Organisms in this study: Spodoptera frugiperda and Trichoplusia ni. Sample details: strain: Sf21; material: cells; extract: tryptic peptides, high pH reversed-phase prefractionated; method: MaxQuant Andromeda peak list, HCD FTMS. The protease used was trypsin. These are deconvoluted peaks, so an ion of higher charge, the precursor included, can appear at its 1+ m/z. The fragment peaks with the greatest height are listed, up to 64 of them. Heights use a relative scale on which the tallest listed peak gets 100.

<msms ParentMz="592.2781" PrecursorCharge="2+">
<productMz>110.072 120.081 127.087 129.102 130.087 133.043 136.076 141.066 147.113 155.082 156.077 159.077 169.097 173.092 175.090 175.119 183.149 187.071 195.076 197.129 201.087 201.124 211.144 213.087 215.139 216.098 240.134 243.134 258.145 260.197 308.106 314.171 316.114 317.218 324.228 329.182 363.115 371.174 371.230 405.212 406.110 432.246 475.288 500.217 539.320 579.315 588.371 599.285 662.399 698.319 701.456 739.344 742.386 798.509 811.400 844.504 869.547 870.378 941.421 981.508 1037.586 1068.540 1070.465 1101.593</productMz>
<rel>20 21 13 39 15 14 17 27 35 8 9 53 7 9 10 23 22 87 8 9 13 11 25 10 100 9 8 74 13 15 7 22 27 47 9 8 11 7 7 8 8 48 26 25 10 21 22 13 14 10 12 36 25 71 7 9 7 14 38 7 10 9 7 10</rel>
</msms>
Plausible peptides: {"LEAMC(cam)FDGIK": 0.99}
Molecular formula: C51H82N12O16S2
Precursor mass error: +0.3 ppm
Matched intensity: 42%
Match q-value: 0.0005
Protein match: Eukaryotic translation initiation factor 4C (LOC118267011, A0A2H1WP48)
Position in protein: 47-56
Organism: Spodoptera frugiperda
Observed mass: 1182.542 Da
Residues the ladder does not order: none
Peak assignments: imm F (120.081) | y(1)-H2O (129.102) | y(1)-NH3 (130.087) | imm C(cam) (133.043) | y(1) (147.113) | a(2) (215.139) | b(2) (243.134) | y(2) (260.197) | b(3) (314.171) | y(3) (317.218) | int(AMC(cam)) (363.115) | y(4) (432.246) | y(5) (579.315) | y(6) (739.344) | y(7) (870.378) | y(8) (941.421) | y(9) (1070.465)